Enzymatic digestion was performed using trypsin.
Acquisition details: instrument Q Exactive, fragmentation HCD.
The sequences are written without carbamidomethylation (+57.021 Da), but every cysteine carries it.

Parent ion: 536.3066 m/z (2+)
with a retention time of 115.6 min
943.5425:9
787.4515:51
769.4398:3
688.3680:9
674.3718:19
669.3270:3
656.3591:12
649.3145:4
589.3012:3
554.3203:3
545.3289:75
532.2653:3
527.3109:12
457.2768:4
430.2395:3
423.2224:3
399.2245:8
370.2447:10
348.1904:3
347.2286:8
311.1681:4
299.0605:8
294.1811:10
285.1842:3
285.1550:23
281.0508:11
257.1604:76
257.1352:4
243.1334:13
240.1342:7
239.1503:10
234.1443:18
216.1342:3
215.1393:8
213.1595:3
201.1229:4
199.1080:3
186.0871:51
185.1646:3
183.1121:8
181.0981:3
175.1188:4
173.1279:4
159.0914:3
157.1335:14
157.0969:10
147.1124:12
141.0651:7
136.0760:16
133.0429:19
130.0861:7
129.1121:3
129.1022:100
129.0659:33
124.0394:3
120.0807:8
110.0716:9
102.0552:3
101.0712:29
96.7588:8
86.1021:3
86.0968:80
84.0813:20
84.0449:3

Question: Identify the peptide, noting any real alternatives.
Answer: GAGVLEPTISK
Estimated probability: 0.99
Could also be: -

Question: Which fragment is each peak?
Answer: 84.04 immonium E-H2O, 84.08 immonium K-NH3, 86.10 immonium L/I, 101.07 a2, 102.06 immonium E, 129.07 b2, 129.10 y1-H2O, 130.09 y1-NH3, 147.11 y1, 157.10 int(GV), 173.13 int(IS-CO), 181.10 int(PT-H2O), 183.11 int(IS-H2O), 185.16 int(VL-CO), 186.09 b3, 199.11 int(PT), 201.12 int(IS), 213.16 int(VL), 215.14 int(TI), 216.13 y2-H2O, 234.14 y2, 243.13 int(LE), 257.16 a4, 285.16 b4, 347.23 y3, 399.22 int(GVLE), 545.33 y5, 656.36 y6-H2O, 674.37 y6, 769.44 y7-H2O, 787.45 y7, 943.54 y9

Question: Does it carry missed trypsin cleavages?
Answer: No site was missed.

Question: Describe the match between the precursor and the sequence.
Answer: Since the calculated m/z is 536.3059, the error works out to +1.4 ppm.

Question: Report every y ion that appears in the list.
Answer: y1, y2, y3, y5, y6, y7 and y9.